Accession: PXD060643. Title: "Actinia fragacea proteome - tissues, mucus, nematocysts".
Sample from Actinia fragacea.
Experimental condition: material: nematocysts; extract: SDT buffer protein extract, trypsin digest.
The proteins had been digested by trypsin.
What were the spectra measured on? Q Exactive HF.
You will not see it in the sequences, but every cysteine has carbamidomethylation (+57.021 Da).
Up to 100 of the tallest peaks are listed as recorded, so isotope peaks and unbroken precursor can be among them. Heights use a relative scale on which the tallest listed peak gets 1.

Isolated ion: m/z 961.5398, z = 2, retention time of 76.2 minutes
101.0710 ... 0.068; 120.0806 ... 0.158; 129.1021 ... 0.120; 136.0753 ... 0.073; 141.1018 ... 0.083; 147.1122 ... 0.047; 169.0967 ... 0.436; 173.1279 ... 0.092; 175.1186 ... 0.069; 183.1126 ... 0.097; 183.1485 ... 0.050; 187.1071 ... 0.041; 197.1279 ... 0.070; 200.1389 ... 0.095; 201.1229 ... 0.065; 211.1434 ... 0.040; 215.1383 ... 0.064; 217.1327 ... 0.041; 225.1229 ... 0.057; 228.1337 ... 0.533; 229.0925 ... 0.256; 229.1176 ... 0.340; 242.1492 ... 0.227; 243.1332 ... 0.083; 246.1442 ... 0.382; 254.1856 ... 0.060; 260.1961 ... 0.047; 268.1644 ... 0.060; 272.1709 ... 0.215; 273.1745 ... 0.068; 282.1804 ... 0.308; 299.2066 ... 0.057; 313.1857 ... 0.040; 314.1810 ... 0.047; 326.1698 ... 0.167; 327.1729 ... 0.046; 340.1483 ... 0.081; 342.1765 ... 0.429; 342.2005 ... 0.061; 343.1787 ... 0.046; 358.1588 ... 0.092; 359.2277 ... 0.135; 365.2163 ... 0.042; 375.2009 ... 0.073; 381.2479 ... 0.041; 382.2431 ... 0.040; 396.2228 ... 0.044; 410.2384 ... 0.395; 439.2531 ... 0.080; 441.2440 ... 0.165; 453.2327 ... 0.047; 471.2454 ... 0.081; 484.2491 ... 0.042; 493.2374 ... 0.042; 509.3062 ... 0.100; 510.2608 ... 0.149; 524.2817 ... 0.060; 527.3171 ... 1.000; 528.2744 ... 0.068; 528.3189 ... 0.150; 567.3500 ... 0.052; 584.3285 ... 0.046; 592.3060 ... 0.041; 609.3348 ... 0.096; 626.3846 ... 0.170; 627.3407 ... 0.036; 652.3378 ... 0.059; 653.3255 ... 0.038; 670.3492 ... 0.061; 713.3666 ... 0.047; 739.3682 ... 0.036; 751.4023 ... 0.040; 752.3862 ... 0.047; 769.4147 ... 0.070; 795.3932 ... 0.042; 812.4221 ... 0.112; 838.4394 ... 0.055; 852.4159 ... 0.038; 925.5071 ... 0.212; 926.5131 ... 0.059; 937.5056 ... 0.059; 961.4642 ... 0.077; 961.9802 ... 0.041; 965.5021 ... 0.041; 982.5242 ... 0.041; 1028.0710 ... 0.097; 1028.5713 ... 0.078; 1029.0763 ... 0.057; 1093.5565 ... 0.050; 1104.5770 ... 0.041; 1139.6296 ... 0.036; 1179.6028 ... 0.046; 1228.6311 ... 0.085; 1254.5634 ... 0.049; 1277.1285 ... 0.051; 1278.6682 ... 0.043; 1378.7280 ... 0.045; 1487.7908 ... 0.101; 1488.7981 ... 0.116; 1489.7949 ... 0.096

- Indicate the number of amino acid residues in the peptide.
  A total of 19 residues.

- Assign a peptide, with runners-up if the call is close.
  NNLVSVNAGLQSVVPAIQV
Posterior probability: 99%

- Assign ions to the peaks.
  101.0710 is immonium Q, 228.1337 is y2-H2O, 229.0925 is b2, 229.1176 is y2-NH3, 242.1492 is int AGL, 246.1442 is y2, 268.1644 is int VPA, 282.1804 is int PAI, 313.1857 is int AIQ, 314.1810 is a3, 342.1765 is b3, 342.2005 is y3-NH3, 343.1787 is b3 iso1, 359.2277 is y3, 381.2479 is int VPAI, 410.2384 is int PAIQ, 441.2440 is b4, 510.2608 is b5-H2O, 527.3171 is y5, 528.2744 is b5, 528.3189 is y5 iso1, 609.3348 is b6-H2O, 626.3846 is y6, 627.3407 is b6, 795.3932 is b8-NH3, 812.4221 is b8, 852.4159 is b9-NH3, 965.5021 is b10-NH3, 982.5242 is b10, 1093.5565 is b11-NH3, 1179.6028 is b12-H2O, 1278.6682 is b13-H2O, 1378.7280 is b14-NH3

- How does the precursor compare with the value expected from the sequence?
  Using the theoretical m/z of 961.5389, one obtains an error of +0.9 ppm.

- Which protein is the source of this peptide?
  Eukaryotic translation initiation factor 3 subunit M (LOC116304035, A0A6P8IRN8, Actinia tenebrosa), residues 360 to 378.

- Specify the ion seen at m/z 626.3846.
  m/z 626.3846 is y6: the last 6 residues (VPAIQV), charge 1+.

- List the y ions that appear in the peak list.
  y2, y3, y5 and y6.